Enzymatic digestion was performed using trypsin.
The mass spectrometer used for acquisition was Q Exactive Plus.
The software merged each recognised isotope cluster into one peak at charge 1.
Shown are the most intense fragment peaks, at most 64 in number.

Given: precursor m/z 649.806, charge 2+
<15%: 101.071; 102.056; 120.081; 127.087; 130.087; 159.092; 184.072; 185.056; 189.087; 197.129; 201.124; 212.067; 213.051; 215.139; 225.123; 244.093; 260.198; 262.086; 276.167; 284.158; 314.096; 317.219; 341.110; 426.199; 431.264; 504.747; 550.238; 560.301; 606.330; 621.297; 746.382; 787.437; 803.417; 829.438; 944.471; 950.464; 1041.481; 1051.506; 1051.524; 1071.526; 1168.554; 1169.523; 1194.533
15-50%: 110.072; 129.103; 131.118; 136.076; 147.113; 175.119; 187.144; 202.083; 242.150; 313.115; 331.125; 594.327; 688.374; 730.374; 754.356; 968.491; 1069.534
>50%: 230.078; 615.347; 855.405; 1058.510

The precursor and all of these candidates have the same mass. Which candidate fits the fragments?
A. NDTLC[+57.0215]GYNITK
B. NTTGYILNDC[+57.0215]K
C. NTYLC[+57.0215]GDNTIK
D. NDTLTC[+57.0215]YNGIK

D fits best. Per candidate, the matched b and y ions number 6 for A, 1 for B, 2 for C and 11 for D.

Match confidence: secure, 99%
Fragment annotation: 129.103 (y1-H2O); 130.087 (y1-NH3); 136.076 (immonium Y); 147.113 (y1); 187.144 (int TL-CO); 197.129 (int TL-H2O); 202.083 (a2); 212.067 (b2-H2O); 213.051 (b2-NH3); 215.139 (int TL); 230.078 (b2); 260.198 (y2); 262.086 (int TC[+57.0215]); 313.115 (b3-H2O); 314.096 (b3-NH3); 317.219 (y3); 331.125 (b3); 426.199 (b4-H2O); 431.264 (y4); 594.327 (y5); 754.356 (y6); 855.405 (y7); 968.491 (y8); 1051.524 (y9-H2O); 1069.534 (y9)